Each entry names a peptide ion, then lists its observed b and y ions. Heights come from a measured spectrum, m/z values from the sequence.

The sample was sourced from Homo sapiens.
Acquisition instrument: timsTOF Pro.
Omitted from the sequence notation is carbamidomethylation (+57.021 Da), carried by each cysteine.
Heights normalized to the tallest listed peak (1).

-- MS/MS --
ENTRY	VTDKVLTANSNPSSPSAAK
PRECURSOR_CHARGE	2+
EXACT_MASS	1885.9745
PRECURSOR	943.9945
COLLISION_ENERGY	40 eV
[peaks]
444.245,0.80 <b4>
473.272,0.69 <y5>
656.398,0.12 <b6>
744.389,0.75 <y8>
757.445,1.00 <b7>
945.464,0.40 <y10>
1029.557,0.76 <b10>
1059.506,0.89 <y11>

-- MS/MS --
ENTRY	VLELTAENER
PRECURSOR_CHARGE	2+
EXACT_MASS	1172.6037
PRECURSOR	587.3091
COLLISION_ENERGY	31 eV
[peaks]
304.162,0.51 <y2>
547.247,0.93 <y4>
618.284,1.00 <y5>
627.371,0.83 <b6>
719.332,0.73 <y6>
832.416,0.19 <y7>
961.458,0.35 <y8>
1074.543,0.65 <y9>

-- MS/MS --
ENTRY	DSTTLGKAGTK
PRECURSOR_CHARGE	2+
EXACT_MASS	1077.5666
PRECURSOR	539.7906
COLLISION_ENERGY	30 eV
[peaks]
304.114,0.14 <b3>
376.219,0.09 <y4>
405.162,0.22 <b4>
674.420,1.00 <y7>
774.399,0.04 <b8>
775.467,0.44 <y8>
876.515,0.08 <y9>

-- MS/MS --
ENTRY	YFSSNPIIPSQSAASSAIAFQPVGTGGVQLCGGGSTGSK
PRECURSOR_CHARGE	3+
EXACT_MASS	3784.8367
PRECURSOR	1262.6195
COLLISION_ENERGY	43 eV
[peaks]
809.896,0.68 <y18++>
922.467,0.88 <b8>
923.425,0.08 <y10>
947.460,1.00 <y20++>
1197.590,0.34 <y26++>
1276.624,0.33 <y28++>
1422.664,0.47 <y16>